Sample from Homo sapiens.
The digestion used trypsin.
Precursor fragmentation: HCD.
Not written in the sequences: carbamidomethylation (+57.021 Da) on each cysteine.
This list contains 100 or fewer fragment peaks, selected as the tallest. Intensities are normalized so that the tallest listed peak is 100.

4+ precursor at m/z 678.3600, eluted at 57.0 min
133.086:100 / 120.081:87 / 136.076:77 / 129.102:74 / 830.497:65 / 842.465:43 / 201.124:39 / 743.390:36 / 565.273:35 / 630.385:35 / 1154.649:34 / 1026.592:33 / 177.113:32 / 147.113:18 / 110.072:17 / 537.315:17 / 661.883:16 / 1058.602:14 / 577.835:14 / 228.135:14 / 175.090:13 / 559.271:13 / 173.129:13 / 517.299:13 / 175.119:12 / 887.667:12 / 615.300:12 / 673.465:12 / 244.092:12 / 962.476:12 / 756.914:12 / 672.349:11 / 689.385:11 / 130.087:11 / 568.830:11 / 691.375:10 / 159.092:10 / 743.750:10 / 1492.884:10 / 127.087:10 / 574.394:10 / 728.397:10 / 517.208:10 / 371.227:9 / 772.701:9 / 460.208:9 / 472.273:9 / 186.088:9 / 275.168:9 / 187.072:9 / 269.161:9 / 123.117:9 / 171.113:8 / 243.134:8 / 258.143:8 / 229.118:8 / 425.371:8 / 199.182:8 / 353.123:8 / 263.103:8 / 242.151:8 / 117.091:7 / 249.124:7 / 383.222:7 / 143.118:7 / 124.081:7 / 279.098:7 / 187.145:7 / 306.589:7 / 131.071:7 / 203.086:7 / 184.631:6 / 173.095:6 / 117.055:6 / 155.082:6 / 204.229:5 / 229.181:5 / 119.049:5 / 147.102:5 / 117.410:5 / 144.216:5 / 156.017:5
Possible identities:
  SEDKVIAVYDLGGGTFDISILEIQK (prob. 90%)
Calculated monoisotopic mass: 2709.4113 Da; Error: -0.1 ppm; Cleavages seen: 11 of 24; From protein: Stress-70 protein, mitochondrial (HSPA9, P38646); Species: Homo sapiens
Fragment assignments: 120.081 is immonium F; 129.102 is y1-H2O; 130.087 is y1-NH3; 136.076 is immonium Y; 147.113 is y1; 228.135 is internal LGG; 258.143 is y2-NH3; 275.168 is y2; 371.227 is y3-NH3; 460.208 is b4; 517.299 is y4; 559.271 is b5; 630.385 is y5; 672.349 is b6; 743.390 is b7; 830.497 is y7; 842.465 is b8; 1058.602 is y9